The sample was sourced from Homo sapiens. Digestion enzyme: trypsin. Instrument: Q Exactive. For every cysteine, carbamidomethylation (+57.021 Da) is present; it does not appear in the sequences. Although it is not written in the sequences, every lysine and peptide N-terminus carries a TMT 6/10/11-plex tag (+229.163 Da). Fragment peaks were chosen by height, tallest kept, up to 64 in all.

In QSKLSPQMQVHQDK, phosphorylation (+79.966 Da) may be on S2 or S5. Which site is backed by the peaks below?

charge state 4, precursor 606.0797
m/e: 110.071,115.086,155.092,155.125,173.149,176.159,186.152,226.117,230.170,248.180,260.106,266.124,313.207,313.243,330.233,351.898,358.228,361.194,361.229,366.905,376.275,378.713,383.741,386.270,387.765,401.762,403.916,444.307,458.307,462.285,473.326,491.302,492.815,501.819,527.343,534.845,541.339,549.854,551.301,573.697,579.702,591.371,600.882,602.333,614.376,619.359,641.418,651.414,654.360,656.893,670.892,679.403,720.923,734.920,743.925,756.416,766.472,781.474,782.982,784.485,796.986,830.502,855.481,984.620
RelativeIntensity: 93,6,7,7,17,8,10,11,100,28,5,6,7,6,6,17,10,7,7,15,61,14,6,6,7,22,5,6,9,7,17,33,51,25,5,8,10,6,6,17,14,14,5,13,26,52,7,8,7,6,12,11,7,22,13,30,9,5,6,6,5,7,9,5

The assignment to S5 agrees with b3²⁺ at 401.762 and b4²⁺ at 458.307, while the assignment to S2 does not. The modified residue is S5: QSKLS[Phospho]PQMQVHQDK.

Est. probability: 98%
Peak annotations: 110.07 imm(H), 226.12 internal PQ, 230.17 intact tag, 260.11 internal QM, 266.12 internal HQ, 330.23 a1, 358.23 b1, 376.28 y1, 378.71 y4²⁺, 401.76 b3²⁺, 458.31 b4²⁺, 491.30 y2, 492.82 b5-H3PO4²⁺, 541.34 b6-H3PO4²⁺, 602.33 y3-NH3, 619.36 y3, 654.36 b7²⁺, 670.89 b8-H3PO4²⁺, 734.92 b9-H3PO4²⁺, 756.42 y4, 855.48 y5, 984.62 b5-H3PO4